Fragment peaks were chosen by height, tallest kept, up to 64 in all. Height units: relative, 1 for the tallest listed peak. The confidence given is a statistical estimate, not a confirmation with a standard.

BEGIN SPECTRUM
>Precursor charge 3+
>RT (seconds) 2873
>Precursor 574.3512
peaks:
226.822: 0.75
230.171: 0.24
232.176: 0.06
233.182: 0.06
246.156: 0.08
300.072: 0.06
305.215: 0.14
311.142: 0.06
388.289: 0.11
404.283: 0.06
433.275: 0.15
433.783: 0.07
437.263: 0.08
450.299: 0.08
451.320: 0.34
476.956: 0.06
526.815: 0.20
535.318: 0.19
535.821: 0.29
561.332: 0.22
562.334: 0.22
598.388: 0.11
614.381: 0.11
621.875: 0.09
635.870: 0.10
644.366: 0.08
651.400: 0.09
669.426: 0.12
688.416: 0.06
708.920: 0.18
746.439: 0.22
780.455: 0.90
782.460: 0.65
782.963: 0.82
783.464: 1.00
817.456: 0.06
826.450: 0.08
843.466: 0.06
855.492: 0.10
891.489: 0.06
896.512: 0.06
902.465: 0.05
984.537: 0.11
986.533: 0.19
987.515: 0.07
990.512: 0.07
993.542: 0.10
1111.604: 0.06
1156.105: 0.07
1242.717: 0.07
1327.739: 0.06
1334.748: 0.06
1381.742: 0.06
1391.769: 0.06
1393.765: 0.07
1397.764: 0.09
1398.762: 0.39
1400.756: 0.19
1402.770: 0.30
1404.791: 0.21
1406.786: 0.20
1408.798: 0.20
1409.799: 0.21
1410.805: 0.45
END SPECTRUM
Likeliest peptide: [+304.2071]-K[+304.2071]EGEAFK[+304.2071]
Certainty: 0.98
Mods: a TMTpro tag on the N-terminus, a TMTpro tag on K1 and a TMTpro tag on K7; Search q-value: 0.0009; Measured neutral mass: 1720.032 Da; Order taken from the database: G3-E4
Interpreted peaks:
cleaved tag	305.22
b2²⁺	433.78
y1	451.32
b4²⁺	526.82
b5²⁺	562.33
y2	598.39
b6²⁺	635.87
y3	669.43
y4-H2O	780.46
y5	855.49
y6	984.54

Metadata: The sample analysed here came from Bdellovibrio bacteriovorus HD100. The sample: strain: HD100 and K-12 MG1655; material: cell pellet; genotype: wild type; medium: Ca/HEPES buffer. The protease used was trypsin. Instrument: Orbitrap Fusion Lumos.